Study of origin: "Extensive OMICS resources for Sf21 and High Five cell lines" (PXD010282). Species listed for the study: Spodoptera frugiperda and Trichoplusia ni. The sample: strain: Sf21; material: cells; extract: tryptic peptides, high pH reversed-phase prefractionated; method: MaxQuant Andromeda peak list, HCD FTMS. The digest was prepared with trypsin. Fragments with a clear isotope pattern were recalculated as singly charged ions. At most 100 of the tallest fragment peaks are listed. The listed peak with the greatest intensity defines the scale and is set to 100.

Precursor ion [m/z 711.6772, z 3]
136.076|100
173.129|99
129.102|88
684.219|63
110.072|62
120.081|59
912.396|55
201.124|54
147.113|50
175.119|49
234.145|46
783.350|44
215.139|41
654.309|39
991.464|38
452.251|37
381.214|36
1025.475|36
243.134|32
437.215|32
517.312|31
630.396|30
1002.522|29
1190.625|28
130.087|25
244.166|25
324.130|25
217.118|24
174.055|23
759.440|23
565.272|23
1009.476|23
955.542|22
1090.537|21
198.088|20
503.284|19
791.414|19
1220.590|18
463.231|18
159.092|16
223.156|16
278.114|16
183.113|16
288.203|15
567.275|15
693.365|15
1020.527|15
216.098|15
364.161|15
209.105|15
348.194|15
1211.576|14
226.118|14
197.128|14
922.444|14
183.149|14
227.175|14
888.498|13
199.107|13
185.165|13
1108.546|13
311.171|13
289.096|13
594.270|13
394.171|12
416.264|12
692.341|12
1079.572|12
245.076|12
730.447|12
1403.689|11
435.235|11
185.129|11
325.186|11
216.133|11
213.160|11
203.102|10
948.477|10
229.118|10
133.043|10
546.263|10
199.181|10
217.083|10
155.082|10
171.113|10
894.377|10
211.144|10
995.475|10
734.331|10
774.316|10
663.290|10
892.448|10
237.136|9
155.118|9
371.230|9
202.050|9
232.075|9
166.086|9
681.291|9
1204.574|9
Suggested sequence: LSQPEHVMSVLEESDAFSK (prob. 99%)
Chemical formula: C92H145N23O33S | Precursor mass error: +0.1 ppm | Share of listed intensity explained: 53% | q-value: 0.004 | Observed mass: 2132.010 Da | Termini: one end was not made by the enzyme
Fragment matches:
147.113 y1
234.145 y2
381.214 y3
452.251 y4
567.275 y5
654.309 y6
783.350 y7
912.396 y8
1025.475 y9
1211.576 y11
201.124 b2
692.341 b6
791.414 b7
922.444 b8
1009.476 b9
1108.546 b10
129.102 y1-H2O
130.087 y1-NH3
216.133 y2-H2O
217.118 y2-NH3
894.377 y8-H2O
183.113 b2-H2O
311.171 b3-H2O
991.464 b9-H2O
1090.537 b10-H2O
546.263 b10-NH3 2+
173.129 a2
185.165 VL-CO internal
198.088 SQ-H2O internal
213.160 VL internal
215.139 LE-CO internal
216.098 SQ internal
217.083 ES internal
226.118 QP internal
237.136 HV internal
243.134 LE internal
364.161 PEH internal
463.231 PEHV internal
594.270 PEHVM internal
110.072 H immonium
120.081 F immonium